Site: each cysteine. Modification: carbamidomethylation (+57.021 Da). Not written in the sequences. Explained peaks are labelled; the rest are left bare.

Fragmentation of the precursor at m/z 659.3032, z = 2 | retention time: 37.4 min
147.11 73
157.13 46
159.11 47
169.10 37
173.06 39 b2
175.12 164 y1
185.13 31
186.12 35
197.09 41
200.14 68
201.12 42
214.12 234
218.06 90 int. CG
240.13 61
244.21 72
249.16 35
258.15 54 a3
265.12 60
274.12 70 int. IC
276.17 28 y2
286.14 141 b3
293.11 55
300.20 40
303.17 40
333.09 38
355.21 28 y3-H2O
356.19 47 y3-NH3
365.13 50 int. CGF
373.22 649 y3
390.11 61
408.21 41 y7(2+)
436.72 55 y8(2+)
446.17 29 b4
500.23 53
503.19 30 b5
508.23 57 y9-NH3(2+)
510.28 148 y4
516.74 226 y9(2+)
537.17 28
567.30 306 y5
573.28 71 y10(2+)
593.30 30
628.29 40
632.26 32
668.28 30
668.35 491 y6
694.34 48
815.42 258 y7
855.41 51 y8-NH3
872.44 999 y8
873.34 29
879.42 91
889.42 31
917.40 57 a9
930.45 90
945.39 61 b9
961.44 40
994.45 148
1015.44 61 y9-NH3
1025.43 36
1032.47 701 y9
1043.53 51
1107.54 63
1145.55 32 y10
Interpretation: GDICGFTGHPTR [0.99]
Mods: only the fixed ones; Molecular formula: C55H84N18O18S; Calculated mass: 1316.5932 Da; Backbone bonds with an ion: 10 of 11; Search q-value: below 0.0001; Precursor neutral mass: 1316.592 Da; Stretches of unproven order: G1-D2

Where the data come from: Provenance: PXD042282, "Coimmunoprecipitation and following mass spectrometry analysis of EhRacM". The sample derives from Entamoeba histolytica HM-1:IMSS. DSP crosslinking, anti-HA agarose immunoprecipitation, HA-peptide elution; SP3 cleanup, reduction/alkylation, on-bead trypsin digestion; nanoLC C18 reverse-phase, Orbitrap Fusion Lumos DDA with HCD; Mascot/Scaffold search. The sample: strain: HM-1:IMSS; material: trophozoites; genotype: HA-EhRacM overexpression; treatment: DSP crosslinking; medium: BIS medium; extract: anti-HA co-immunoprecipitation eluate. Proteins were proteolysed with trypsin. The spectra were recorded on Orbitrap Fusion Lumos.